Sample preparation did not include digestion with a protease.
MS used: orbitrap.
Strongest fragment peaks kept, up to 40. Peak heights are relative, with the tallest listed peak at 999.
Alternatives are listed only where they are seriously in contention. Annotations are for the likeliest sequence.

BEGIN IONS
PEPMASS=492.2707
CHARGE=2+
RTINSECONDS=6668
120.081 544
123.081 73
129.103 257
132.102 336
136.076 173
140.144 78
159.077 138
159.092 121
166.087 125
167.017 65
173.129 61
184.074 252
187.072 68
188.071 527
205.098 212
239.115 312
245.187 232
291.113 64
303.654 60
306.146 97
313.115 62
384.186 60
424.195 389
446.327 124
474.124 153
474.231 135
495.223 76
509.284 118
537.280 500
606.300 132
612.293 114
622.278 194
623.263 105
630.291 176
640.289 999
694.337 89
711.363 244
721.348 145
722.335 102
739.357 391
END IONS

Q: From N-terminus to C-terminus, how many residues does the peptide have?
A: It contains 9 residues.

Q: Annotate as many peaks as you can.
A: y1 +L (132.10), y2 +L (245.19), b2 +HT (239.12), b4 +AN (424.20), b5 +L (537.28), b6 +C (640.29), b7 +V (739.36), b6-H2O (622.28), b6-NH3 (623.26), b7-H2O (721.35), b7-NH3 (722.34), a5 (509.28), a6 (612.29), a7 (711.36)

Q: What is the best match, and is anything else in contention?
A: HTANLCVLL, probability 0.99

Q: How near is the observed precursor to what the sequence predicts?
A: We calculate m/z 492.2708, so the error is -0.1 ppm.

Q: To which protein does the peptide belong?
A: Complement C1q subcomponent subunit C (C1QC, P02747), residues 174 to 182.

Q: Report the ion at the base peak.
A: Peak at m/z 640.289, assigned b6: the first 6 residues (HTANLC), charge 1+.

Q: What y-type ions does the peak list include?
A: y1 and y2.